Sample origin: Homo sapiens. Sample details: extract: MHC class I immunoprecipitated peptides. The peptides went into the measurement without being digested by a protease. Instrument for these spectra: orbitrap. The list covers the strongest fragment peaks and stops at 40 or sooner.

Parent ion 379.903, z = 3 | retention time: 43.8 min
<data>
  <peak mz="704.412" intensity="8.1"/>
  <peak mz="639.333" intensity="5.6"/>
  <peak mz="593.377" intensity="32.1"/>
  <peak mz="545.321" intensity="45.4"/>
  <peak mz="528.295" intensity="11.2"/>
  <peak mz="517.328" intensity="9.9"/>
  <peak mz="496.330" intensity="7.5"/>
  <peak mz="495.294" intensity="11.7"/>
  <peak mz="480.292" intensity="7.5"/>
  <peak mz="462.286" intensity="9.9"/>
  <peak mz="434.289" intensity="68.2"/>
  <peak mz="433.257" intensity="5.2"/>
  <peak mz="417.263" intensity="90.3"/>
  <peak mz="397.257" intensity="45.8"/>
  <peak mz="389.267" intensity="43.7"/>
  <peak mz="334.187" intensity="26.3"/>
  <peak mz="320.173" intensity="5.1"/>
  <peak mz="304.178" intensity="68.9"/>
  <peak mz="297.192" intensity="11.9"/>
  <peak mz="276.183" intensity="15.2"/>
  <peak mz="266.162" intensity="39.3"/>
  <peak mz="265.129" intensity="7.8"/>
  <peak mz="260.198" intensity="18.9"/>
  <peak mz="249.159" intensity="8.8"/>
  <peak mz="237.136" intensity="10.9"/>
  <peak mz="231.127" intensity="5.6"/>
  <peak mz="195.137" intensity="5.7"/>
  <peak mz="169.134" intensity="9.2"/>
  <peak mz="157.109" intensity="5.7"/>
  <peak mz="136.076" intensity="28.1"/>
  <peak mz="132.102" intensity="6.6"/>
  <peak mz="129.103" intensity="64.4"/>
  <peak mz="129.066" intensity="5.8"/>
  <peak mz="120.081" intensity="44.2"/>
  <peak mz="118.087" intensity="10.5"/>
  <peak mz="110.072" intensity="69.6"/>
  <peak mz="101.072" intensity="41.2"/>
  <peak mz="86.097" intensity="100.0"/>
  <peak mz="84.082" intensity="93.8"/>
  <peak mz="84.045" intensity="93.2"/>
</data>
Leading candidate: RFLQPVHKI (confidence 99%)
Molecular formula: C54H88N16O11; Theoretical neutral mass: 1136.6818 Da; Share of listed intensity explained: 80%; Bond coverage: 7 of 8; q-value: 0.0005; Taxon: Homo sapiens; Measured neutral mass: 1136.687 Da; Order taken from the database: R1-F2
Peak assignments: 132.10 (y1) | 260.20 (y2) | 397.26 (y3) | 496.33 (y4) | 593.38 (y5) | 297.19 (y5 2+) | 304.18 (b2) | 417.26 (b3) | 545.32 (b4) | 704.41 (y6-NH3) | 528.30 (b4-NH3) | 495.29 (b8-NH3 2+) | 276.18 (a2) | 389.27 (a3) | 517.33 (a4) | 237.14 (internal VH) | 266.16 (internal HK) | 334.19 (internal PVH) | 462.29 (internal PVHK) | 84.05 (immonium Q-NH3) | 84.08 (immonium K-NH3) | 86.10 (immonium L/I) | 101.07 (immonium Q) | 110.07 (immonium H) | 120.08 (immonium F)